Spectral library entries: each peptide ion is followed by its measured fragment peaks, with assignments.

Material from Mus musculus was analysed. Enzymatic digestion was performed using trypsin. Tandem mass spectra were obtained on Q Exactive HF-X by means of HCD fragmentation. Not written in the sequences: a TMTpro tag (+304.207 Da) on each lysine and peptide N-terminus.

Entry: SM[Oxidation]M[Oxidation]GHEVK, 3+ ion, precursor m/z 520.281
m/z 110.069 | height 0.05
m/z 110.072 | height 1.00 | id immonium H
m/z 120.081 | height 0.14
m/z 149.045 | height 0.07
m/z 167.056 | height 0.54
m/z 167.093 | height 0.14
m/z 168.055 | height 0.18
m/z 195.088 | height 0.07
m/z 212.320 | height 0.21
m/z 223.064 | height 0.05
m/z 230.171 | height 0.05
m/z 233.181 | height 0.11
m/z 239.095 | height 0.09
m/z 249.099 | height 0.05
m/z 267.109 | height 0.05
m/z 289.187 | height 0.05
m/z 290.185 | height 0.07
m/z 299.062 | height 0.71
m/z 300.062 | height 0.80
m/z 302.659 | height 0.10
m/z 305.214 | height 0.49 | id cleaved tag
m/z 344.977 | height 0.20
m/z 345.977 | height 0.24
m/z 359.029 | height 0.08
m/z 360.030 | height 0.13
m/z 362.709 | height 0.20
m/z 376.707 | height 0.06
m/z 385.702 | height 0.06
m/z 388.289 | height 0.44
m/z 394.708 | height 0.38
m/z 408.705 | height 0.13
m/z 408.750 | height 0.10 | id y4^2
m/z 416.037 | height 0.11
m/z 426.708 | height 0.15
m/z 427.231 | height 0.05
m/z 437.262 | height 0.08 | id y5^2
m/z 440.705 | height 0.09 | id b5^2
m/z 441.227 | height 0.14
m/z 451.325 | height 0.39 | id y1
m/z 459.229 | height 0.06
m/z 461.305 | height 0.96
m/z 468.944 | height 0.05
m/z 473.227 | height 0.21
m/z 477.615 | height 0.07
m/z 490.332 | height 0.06
m/z 492.347 | height 0.36
m/z 498.949 | height 0.13 | id p-64^3
m/z 503.316 | height 0.29
m/z 505.226 | height 0.06 | id b6^2
m/z 522.761 | height 0.05
m/z 539.285 | height 0.13 | id b2
m/z 550.392 | height 0.44 | id y2
m/z 562.272 | height 0.05
m/z 615.345 | height 0.20
m/z 622.322 | height 0.08 | id b3-64
m/z 634.853 | height 0.19
m/z 635.350 | height 0.29
m/z 657.847 | height 0.05
m/z 666.850 | height 0.16
m/z 667.349 | height 0.19
m/z 679.344 | height 0.19 | id b4-64
m/z 679.434 | height 0.38 | id y3
m/z 1106.556 | height 0.05
m/z 1172.548 | height 0.06
Estimated confidence: 0.99

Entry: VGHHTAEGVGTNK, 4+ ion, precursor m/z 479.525
m/z 110.072 | height 1.00 | id immonium H
m/z 120.081 | height 0.10
m/z 136.076 | height 0.22
m/z 159.092 | height 0.90
m/z 175.120 | height 0.17
m/z 188.071 | height 0.67
m/z 205.098 | height 0.18
m/z 284.136 | height 0.11
m/z 285.088 | height 0.10
m/z 302.665 | height 0.23
m/z 305.216 | height 0.17 | id cleaved tag
m/z 316.135 | height 0.11
m/z 323.226 | height 0.13
m/z 368.218 | height 0.16 | id b4^2
m/z 388.293 | height 0.14
m/z 392.992 | height 0.12
m/z 393.243 | height 0.10
m/z 396.728 | height 0.14
m/z 409.736 | height 0.15 | id b5-18^2
m/z 413.918 | height 0.09
m/z 418.741 | height 0.21 | id b5^2
m/z 428.748 | height 0.39
m/z 428.999 | height 0.12
m/z 430.205 | height 0.11
m/z 437.238 | height 0.12
m/z 451.324 | height 0.38 | id y1
m/z 454.259 | height 0.12 | id b6^2
m/z 458.571 | height 0.12
m/z 461.310 | height 0.12 | id b2
m/z 463.769 | height 0.11
m/z 465.948 | height 0.13
m/z 468.278 | height 0.12
m/z 469.277 | height 0.14
m/z 473.308 | height 0.22
m/z 475.281 | height 0.17
m/z 484.296 | height 0.11
m/z 484.630 | height 0.11
m/z 487.279 | height 0.12
m/z 508.635 | height 0.19
m/z 509.276 | height 0.09
m/z 509.773 | height 0.10 | id b7-18^2
m/z 518.780 | height 0.24 | id b7^2
m/z 523.654 | height 0.12
m/z 523.987 | height 0.15
m/z 532.986 | height 0.09
m/z 538.287 | height 0.20 | id b8-18^2
m/z 546.649 | height 0.08
m/z 547.291 | height 0.47 | id b8^2
m/z 550.636 | height 0.12
m/z 556.311 | height 0.29
m/z 563.978 | height 0.13
m/z 564.308 | height 0.22
m/z 565.368 | height 0.29 | id y2
m/z 567.265 | height 0.08
m/z 570.998 | height 0.11
m/z 571.330 | height 0.21
m/z 573.336 | height 0.11
m/z 596.338 | height 0.24
m/z 598.367 | height 0.34 | id b3
m/z 624.285 | height 0.12
m/z 637.335 | height 0.12
m/z 721.377 | height 0.21
m/z 752.897 | height 0.12
m/z 765.389 | height 0.09
Estimated confidence: 0.99